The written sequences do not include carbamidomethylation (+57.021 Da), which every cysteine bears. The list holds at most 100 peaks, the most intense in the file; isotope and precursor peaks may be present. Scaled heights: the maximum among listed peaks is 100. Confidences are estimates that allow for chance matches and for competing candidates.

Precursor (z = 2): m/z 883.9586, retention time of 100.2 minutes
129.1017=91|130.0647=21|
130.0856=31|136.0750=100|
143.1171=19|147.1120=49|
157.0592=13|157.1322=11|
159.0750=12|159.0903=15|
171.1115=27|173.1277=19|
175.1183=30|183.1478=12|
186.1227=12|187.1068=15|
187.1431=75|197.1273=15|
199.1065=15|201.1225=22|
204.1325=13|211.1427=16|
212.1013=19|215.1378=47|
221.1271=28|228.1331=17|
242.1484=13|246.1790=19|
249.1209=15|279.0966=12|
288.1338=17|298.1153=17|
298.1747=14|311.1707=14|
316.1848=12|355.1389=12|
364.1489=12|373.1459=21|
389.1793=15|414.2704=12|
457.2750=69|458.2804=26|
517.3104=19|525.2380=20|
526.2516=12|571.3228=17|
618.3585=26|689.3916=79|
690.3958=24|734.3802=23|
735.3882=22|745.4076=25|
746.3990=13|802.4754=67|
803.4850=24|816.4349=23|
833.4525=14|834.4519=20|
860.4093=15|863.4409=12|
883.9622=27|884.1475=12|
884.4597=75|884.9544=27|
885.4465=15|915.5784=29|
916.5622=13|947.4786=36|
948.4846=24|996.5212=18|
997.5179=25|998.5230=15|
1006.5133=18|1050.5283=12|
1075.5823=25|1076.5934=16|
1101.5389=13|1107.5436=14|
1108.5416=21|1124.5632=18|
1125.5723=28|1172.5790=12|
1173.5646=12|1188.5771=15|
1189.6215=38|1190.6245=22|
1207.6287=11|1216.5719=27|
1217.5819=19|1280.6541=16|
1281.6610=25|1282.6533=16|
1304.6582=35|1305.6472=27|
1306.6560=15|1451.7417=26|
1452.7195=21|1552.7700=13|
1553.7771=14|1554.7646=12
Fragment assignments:
175.12 → y1
517.31 → y5
618.36 → y6
689.39 → y7
802.48 → y8
1075.58 → y10
1189.62 → y11
1304.66 → y12
1451.74 → y13
1552.77 → y14
215.14 → b2
316.18 → b3
197.13 → b2-H2O
298.17 → b3-H2O
187.14 → a2
364.15 → internal-TFD
690.40 → y7 M+1
803.49 → y8 M+1
1076.59 → y10 M+1
1190.62 → y11 M+1
1553.78 → y14 M+1
Putative peptide: TITFDNCIIATGSVVR 0.99
Mods: only the fixed ones
Chemical formula: C76H127N21O25S
Calculated mass: 1765.9033 Da
Precursor mass error: -0.4 ppm
Matched intensity: 27%
Bond coverage: 10 of 15
Observed mass: 1765.903 Da

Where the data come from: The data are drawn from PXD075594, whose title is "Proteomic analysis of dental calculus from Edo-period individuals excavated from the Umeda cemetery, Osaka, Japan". Enzyme used for proteolysis: trypsin. Acquisition: HCD on Q Exactive Plus.